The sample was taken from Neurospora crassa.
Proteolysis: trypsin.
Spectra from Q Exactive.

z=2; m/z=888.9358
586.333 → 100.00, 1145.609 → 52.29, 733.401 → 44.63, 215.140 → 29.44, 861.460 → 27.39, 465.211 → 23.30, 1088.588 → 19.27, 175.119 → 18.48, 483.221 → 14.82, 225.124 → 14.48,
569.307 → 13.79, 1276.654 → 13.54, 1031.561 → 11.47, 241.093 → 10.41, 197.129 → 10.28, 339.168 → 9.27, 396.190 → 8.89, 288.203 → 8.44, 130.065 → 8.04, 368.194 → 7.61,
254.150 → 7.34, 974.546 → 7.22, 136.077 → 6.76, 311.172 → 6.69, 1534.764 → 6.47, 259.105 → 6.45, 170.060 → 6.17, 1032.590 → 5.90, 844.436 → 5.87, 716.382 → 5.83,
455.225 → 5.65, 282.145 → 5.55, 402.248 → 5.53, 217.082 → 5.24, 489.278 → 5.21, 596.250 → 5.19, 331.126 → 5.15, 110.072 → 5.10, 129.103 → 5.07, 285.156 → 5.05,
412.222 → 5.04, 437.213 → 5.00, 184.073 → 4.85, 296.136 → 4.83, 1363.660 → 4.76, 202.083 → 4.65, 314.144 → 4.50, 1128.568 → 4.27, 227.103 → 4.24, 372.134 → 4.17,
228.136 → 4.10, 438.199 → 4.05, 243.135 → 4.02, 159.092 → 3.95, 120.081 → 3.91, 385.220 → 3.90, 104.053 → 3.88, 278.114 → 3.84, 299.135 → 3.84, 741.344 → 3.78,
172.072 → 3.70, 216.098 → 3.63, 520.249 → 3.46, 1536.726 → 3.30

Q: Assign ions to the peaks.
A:
y1 +R 175.12
y2 +L 288.20
y3 +N 402.25
y4 +S 489.28
y5 +P 586.33
y6 +F 733.40
y7 +Q 861.46
y8 +L 974.55
y9 +G 1031.56
y10 +G 1088.59
y11 +G 1145.61
y12 +M 1276.65
y16 1534.76
b2 +EL 243.14
y3-17 385.22
y5-17 569.31
y6-17 716.38
y7-17 844.44
y11-17 1128.57
b2-18 225.12
b3-18 282.15
b4-18 339.17
b5-18 396.19
b6-18 483.22
a2 215.14
internal-GGG 172.07
internal-SN-18 184.07
internal-SN 202.08
internal-NL 228.14
internal-GGGS 259.11
internal-LGGG 285.16
internal-PSN 299.14
internal-PSNL 412.22
immonium M 104.05
immonium F 120.08

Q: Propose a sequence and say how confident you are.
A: ELGGGSMGGGLQFPSNLR, 99%

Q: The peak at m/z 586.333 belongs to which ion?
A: m/z 586.333 = y5; the last 5 residues (PSNLR), charge 1+.

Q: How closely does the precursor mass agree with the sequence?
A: The expected m/z is 888.9385, making the error -3.0 ppm.